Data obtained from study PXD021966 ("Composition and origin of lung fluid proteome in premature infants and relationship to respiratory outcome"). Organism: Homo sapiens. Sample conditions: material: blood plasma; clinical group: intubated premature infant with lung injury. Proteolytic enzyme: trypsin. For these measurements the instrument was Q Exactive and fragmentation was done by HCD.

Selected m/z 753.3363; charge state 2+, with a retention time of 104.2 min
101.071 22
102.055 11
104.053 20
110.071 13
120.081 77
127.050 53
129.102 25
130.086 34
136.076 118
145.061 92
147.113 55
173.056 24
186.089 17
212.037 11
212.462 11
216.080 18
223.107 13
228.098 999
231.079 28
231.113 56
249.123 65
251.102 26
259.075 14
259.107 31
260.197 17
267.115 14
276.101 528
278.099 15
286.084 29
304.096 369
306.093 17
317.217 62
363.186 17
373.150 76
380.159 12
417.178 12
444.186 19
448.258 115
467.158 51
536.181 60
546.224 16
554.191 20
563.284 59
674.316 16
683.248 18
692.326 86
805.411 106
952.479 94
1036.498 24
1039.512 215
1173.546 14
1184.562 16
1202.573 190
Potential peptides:
* [Carbamidomethyl]-DMYSFLEDMGLK, 65%
* D[Carbamidomethyl]MYSFLEDMGLK, 20%
* DM[Carbamidomethyl]YSFLEDMGLK, 5%
Localization is not certain.
Source protein: Alpha-2-macroglobulin (A2M, P01023)
Peak annotations for the first candidate:
- 102.055: immonium E
- 104.053: immonium M
- 120.081: immonium F
- 129.102: y1-H2O+
- 130.086: y1-NH3+
- 136.076: immonium Y
- 145.061: a1+
- 147.113: y1+
- 173.056: b1+
- 223.107: internal YS-CO
- 251.102: internal YS
- 260.197: y2+
- 276.101: a2+
- 286.084: b2-H2O+
- 304.096: b2+
- 317.217: y3+
- 417.178: internal DMGL
- 448.258: y4+
- 467.158: b3+
- 536.181: b4-H2O+
- 554.191: b4+
- 563.284: y5+
- 674.316: y6-H2O+
- 683.248: b5-H2O+
- 692.326: y6+
- 805.411: y7+
- 952.479: y8+
- 1039.512: y9+
- 1184.562: y10-H2O+
- 1202.573: y10+